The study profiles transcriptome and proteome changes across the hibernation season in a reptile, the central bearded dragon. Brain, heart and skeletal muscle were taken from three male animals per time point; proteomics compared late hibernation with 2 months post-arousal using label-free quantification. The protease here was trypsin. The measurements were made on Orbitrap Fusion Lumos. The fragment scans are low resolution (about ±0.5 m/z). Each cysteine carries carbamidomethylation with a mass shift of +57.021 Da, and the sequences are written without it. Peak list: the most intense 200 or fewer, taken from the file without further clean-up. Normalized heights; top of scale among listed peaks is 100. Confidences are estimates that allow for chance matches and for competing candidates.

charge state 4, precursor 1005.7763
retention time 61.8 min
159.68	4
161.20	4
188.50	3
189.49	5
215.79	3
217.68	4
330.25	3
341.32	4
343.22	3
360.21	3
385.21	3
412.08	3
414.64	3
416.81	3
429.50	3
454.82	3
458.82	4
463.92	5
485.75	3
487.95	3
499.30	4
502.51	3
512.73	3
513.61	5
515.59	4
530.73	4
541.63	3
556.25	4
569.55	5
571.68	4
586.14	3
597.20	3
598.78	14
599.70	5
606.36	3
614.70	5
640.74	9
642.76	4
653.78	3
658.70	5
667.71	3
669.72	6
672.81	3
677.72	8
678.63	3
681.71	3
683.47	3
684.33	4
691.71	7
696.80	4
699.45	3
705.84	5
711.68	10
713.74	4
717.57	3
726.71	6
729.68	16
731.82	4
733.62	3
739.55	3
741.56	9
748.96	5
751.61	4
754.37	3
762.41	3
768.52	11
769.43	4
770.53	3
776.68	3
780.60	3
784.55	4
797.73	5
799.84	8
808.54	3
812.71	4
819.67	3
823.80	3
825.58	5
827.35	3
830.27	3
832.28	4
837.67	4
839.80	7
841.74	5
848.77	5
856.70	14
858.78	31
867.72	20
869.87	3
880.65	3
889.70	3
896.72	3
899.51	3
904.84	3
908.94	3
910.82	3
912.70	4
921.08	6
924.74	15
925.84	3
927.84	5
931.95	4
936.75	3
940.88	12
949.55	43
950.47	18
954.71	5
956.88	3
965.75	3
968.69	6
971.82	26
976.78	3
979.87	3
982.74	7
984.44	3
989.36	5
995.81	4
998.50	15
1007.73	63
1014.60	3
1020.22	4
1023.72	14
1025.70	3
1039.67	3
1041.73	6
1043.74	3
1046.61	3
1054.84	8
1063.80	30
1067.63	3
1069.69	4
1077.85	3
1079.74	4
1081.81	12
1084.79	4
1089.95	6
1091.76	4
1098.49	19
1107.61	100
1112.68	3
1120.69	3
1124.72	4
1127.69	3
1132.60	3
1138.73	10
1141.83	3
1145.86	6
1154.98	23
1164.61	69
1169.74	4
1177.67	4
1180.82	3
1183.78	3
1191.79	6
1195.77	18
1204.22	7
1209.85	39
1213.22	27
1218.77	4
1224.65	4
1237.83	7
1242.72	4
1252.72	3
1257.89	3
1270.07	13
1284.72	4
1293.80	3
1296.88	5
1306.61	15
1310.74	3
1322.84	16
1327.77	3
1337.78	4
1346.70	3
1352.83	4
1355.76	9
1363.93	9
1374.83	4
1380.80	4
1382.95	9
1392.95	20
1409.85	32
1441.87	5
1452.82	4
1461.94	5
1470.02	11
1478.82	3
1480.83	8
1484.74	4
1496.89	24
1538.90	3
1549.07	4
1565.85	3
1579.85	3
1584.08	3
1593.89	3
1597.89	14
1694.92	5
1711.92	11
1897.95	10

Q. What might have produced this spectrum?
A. LTPGGKATQAGVGVGDWVLSIDGENTSSLTHIEAQNKIR (prob. 0.99)

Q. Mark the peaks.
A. 729.68 y6, 858.78 y7, 971.82 y8, 1209.85 y10, 1322.84 y11, 1496.89 y13, 1597.89 y14, 1711.92 y15, 856.70 y15(2+), 1897.95 y17, 949.55 y17(2+), 1063.80 y19(2+), 1213.22 y22(2+), 1363.93 y24(2+), 982.74 b11, 1138.73 b13, 1237.83 b14, 1164.61 b35(3+), 1054.84 y19-H2O(2+), 1081.81 b12 or b23-H2O(2+), 1154.98 y21-H2O(2+) or b24(2+), 1306.61 y23(2+) or b27(2+), 1409.85 y12 or b16

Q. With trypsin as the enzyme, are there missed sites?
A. Missed after K6 and K37; count 2.